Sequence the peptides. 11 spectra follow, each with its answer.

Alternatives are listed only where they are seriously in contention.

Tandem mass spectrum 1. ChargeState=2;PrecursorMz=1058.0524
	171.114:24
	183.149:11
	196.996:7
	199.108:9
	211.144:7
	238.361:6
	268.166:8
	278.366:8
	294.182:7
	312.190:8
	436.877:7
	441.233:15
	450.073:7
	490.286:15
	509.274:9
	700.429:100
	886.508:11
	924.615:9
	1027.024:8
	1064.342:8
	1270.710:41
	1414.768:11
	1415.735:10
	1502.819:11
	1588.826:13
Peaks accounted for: y4 at 490.286; y6 at 700.429; y7 at 886.508; y11 at 1270.710; y13 at 1414.768; y15 at 1588.826; b2 at 199.108; b3 at 312.190; b3-H2O at 294.182; b6-H2O at 509.274; a2 at 171.114; internal-PL-CO at 183.149; internal-PL at 211.144; internal-PLG at 268.166; internal-PITE at 441.233
Putative peptide: TPLGSASSGSPVTSWPITEIK
Chance of being right: 90%
Matched intensity: 78%
Protein's organism: Trichoplusia ni
Precursor neutral mass: 2114.090 Da

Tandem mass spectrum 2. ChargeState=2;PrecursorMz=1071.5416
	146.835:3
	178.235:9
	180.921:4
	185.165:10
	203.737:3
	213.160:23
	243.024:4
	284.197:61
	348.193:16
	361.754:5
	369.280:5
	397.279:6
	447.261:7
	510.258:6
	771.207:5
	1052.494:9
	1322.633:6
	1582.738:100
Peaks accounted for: y4 at 510.258; y9 at 1052.494; y12 at 1322.633; y14 at 1582.738; b2 at 213.160; b3 at 284.197; b4 at 397.279; a2 at 185.165; internal-ALY at 348.193
Putative peptide: VIALYPYAAQNADELSFEK
Chance of being right: 90%
Matched intensity: 84%
Protein's organism: Trichoplusia ni
Precursor neutral mass: 2141.069 Da

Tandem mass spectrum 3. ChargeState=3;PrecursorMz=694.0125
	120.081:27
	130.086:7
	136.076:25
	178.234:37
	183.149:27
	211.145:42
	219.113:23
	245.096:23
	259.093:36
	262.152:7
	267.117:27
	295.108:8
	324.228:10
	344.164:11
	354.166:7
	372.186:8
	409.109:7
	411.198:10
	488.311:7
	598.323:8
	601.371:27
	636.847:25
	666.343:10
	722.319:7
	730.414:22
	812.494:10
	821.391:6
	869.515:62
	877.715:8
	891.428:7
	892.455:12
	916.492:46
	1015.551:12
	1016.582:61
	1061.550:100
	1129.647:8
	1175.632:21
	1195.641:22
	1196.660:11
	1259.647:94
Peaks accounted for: y6 at 601.371; y7 at 730.414; y8 at 916.492; y9 at 1015.551; y11 at 1259.647; b2 at 295.108; b7 at 722.319; b8 at 821.391; y1-NH3 at 130.086; a2 at 267.117; internal-VPM[+15.9949] at 344.164; imm. Y at 136.076
Putative peptide: YMSSGPVVPM[+15.9949]VWEGLNAVK
Chance of being right: 90%
Matched intensity: 32%
Precursor neutral mass: 2079.016 Da

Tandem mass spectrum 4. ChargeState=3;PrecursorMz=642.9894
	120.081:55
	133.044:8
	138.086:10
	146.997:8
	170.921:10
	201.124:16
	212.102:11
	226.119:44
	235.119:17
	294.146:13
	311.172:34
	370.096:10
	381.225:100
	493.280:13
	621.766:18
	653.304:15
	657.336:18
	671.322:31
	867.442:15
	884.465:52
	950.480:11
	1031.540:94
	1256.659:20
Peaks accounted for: y3 at 381.225; y5 at 657.336; y7 at 884.465; y8 at 1031.540; y10 at 1256.659; b2 at 212.102; b3 at 311.172; b6 at 671.322; y7-NH3 at 867.442; b3-NH3 at 294.146; b5-H2O at 493.280; b6-H2O at 653.304; internal-VT at 201.124; internal-PQ at 226.119; internal-PH at 235.119; imm. F at 120.081; imm. C(cam) at 133.044
Putative peptide: NPVVTC[+57.0215]PQFNLFEPHK
Chance of being right: 90%
Matched intensity: 89%
Protein's organism: Trichoplusia ni
Precursor neutral mass: 1925.946 Da

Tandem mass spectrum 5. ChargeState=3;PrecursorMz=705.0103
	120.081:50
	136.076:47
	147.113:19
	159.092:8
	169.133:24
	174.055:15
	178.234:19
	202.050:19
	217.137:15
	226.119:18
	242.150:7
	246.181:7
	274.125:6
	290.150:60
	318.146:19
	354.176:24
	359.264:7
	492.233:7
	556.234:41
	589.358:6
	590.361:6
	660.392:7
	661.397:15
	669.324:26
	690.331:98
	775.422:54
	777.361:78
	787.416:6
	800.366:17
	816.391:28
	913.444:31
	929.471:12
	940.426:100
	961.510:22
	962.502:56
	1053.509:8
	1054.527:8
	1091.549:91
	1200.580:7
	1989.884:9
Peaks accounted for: y1 at 147.113; y4 at 492.233; y6 at 690.331; y7 at 777.361; y8 at 940.426; y9 at 1053.509; y10 at 1200.580; b7 at 800.366; b8 at 913.444; a2 at 217.137; internal-PQ at 226.119; internal-PQQ at 354.176; internal-PQQSD at 556.234; internal-PQQSDI at 669.324; imm. F at 120.081; imm. Y at 136.076
Putative peptide: LMPQQSDIFLYSPTEESK
Chance of being right: 90%
Matched intensity: 53%
Precursor neutral mass: 2112.009 Da

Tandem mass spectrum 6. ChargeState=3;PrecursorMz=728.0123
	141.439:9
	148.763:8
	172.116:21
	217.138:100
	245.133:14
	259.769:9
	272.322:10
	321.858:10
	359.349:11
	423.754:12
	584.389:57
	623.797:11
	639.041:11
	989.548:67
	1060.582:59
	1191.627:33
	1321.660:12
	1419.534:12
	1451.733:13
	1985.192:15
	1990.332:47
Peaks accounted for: y5 at 584.389; y8 at 989.548; y9 at 1060.582; y10 at 1191.627; b2 at 245.133; a2 at 217.138
Putative peptide: MLEDMLEEMAEEFPALKR
Chance of being right: 90%
Matched intensity: 61%
Precursor neutral mass: 2181.015 Da

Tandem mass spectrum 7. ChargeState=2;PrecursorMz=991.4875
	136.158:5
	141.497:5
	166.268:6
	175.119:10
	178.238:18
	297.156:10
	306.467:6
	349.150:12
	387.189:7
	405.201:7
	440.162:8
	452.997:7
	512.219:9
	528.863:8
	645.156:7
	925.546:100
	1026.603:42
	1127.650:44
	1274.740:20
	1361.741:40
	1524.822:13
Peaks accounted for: y1 at 175.119; y9 at 925.546; y10 at 1026.603; y11 at 1127.650; y13 at 1361.741; y14 at 1524.822; b4-H2O at 440.162
Putative peptide: EPAC[+57.0215]YSFTTPTGTPLLAR
Chance of being right: 90%
Matched intensity: 67%
Protein's organism: Trichoplusia ni
Precursor neutral mass: 1980.960 Da

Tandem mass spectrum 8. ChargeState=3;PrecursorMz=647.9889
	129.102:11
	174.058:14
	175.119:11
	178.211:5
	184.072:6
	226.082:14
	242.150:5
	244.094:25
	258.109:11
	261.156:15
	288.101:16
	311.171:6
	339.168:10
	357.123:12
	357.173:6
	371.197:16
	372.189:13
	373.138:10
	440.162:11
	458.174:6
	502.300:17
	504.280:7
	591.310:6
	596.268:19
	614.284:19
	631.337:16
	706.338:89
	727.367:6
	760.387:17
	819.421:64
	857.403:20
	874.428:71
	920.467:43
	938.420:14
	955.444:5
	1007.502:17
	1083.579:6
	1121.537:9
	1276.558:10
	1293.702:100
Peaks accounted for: y2 at 261.156; y4 at 502.300; y5 at 631.337; y6 at 760.387; y7 at 874.428; b2 at 244.094; b3 at 357.173; b5 at 614.284; b6 at 727.367; b8 at 955.444; y1-H2O at 129.102; y3-NH3 at 372.189; y7-NH3 at 857.403; b2-H2O at 226.082; b3-H2O at 339.168; b5-H2O at 596.268; b8-NH3 at 938.420; internal-NEE at 373.138
Putative peptide: ENIQELNNLNEELQNK
Chance of being right: 99%
Matched intensity: 40%
Precursor neutral mass: 1940.945 Da

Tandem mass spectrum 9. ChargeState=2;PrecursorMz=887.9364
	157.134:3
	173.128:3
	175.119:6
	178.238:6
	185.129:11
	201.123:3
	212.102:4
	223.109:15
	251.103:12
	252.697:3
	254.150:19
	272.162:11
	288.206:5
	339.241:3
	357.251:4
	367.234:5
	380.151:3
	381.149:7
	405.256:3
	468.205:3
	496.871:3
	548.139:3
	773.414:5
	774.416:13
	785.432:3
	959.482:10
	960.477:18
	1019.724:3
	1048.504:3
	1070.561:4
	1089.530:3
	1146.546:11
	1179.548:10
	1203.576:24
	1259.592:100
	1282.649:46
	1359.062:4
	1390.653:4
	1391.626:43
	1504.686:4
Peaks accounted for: y1 at 175.119; y2 at 288.206; y7 at 773.414; y9 at 959.482; y13 at 1259.592; y14 at 1390.653; b2 at 185.129; b3 at 272.162; b3-H2O at 254.150; b4-H2O at 367.234; a2 at 157.134; internal-LS-CO at 173.128; internal-LS at 201.123
Putative peptide: ALSLMGGGEGEGGELELR
Chance of being right: 90%
Matched intensity: 42%
Protein's organism: Trichoplusia ni
Precursor neutral mass: 1773.858 Da

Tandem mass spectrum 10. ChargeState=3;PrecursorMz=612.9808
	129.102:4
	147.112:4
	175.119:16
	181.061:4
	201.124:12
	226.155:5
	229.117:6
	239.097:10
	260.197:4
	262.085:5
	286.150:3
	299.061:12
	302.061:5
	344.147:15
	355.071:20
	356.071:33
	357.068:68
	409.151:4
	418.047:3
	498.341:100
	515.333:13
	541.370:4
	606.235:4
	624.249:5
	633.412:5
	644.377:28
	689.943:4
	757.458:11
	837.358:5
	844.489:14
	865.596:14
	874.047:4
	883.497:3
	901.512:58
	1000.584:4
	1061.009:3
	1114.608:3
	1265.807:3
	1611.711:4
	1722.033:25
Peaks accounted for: y1 at 175.119; y4 at 515.333; y5 at 644.377; y6 at 757.458; y7 at 844.489; y8 at 901.512; y9 at 1000.584; y10 at 1114.608; b2 at 262.085; b3 at 409.151; b5 at 624.249; b7 at 837.358; y8-H2O at 883.497; b5-H2O at 606.235
Putative peptide: NM[+15.9949]FQSVNVGSLEQVIR
Chance of being right: 99%
Matched intensity: 32%
Precursor neutral mass: 1835.921 Da

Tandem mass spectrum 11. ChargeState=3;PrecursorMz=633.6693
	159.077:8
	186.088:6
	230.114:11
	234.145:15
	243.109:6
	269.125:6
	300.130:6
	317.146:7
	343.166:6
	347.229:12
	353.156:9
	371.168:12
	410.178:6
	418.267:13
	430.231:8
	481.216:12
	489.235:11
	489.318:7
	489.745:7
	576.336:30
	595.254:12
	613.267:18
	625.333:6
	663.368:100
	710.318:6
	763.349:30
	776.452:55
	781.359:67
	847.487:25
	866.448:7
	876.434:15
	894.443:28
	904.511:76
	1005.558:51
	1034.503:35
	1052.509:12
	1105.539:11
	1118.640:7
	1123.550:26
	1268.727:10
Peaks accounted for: y2 at 234.145; y3 at 347.229; y4 at 418.267; y6 at 576.336; y7 at 663.368; y8 at 776.452; y9 at 847.487; y10 at 904.511; y11 at 1005.558; y12 at 1118.640; b3 at 186.088; b4 at 243.109; b5 at 300.130; b6 at 371.168; b10 at 613.267; b11 at 710.318; b12 at 781.359; b13 at 894.443; b15 at 1052.509; b16 at 1123.550; y14-H2O at 1268.727; b6-H2O at 353.156; b7-H2O at 410.178; b8-H2O at 481.216; b10-H2O at 595.254; b12-H2O at 763.349; b13-H2O at 876.434; b15-H2O at 1034.503; b16-H2O at 1105.539; a13 at 866.448; internal-TG at 159.077; internal-TGA at 230.114; internal-SSAA at 317.146
Putative peptide: GGAGGAGAGGPALTGALSSAALSK
Chance of being right: 99%
Matched intensity: 94%
Protein's organism: Trichoplusia ni
Precursor neutral mass: 1897.986 Da

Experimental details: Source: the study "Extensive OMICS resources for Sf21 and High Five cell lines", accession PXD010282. Species in the dataset: Spodoptera frugiperda and Trichoplusia ni. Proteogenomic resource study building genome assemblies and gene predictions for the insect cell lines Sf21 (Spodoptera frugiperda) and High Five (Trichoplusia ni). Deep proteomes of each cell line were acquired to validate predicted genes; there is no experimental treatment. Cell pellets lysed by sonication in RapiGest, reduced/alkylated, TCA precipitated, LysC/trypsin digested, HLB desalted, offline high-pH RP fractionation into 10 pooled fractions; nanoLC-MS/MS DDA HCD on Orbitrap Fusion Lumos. The digestion used trypsin. The software merged each recognised isotope cluster into one peak at charge 1.